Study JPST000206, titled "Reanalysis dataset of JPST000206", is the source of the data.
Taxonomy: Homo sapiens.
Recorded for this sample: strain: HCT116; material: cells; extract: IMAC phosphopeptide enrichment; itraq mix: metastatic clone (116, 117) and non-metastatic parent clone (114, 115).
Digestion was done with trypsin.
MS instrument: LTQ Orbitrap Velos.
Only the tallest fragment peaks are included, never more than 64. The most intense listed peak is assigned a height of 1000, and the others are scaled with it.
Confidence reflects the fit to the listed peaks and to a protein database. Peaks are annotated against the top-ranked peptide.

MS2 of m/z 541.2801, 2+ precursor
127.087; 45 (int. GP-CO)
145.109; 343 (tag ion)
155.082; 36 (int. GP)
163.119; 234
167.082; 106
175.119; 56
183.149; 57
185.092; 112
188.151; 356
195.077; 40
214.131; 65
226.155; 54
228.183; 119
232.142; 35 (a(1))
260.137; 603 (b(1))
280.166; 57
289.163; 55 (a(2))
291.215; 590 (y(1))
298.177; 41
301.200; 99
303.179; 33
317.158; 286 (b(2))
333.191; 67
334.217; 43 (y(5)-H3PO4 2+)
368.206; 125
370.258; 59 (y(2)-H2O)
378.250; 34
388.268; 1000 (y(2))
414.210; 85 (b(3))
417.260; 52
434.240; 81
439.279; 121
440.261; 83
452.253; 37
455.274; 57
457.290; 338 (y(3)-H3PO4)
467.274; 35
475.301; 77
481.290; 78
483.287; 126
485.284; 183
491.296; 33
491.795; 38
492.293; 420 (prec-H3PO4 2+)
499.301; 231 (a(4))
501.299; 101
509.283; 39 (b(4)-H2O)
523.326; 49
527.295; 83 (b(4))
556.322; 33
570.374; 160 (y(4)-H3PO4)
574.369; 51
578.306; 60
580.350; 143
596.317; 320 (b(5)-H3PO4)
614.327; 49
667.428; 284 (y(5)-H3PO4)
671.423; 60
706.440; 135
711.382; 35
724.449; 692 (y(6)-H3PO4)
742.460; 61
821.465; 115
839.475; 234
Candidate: [iTRAQ4plex]-DGPIS[Phospho]PK[iTRAQ4plex]
Conf.: 99%
Mods: an iTRAQ 4-plex tag on the N-terminus, phosphorylation on S5 and an iTRAQ 4-plex tag on K7
Elemental formula: C39[13C]6H77N10[15N]2O16P
Theoretical neutral mass: 1080.5460 Da
Explained intensity: 60%
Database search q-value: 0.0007
Protein match: PH-interacting protein (PHIP, Q8WWQ0)
Protein positions: 907-913
Neutral mass: 1080.546 Da
Order taken from the database: none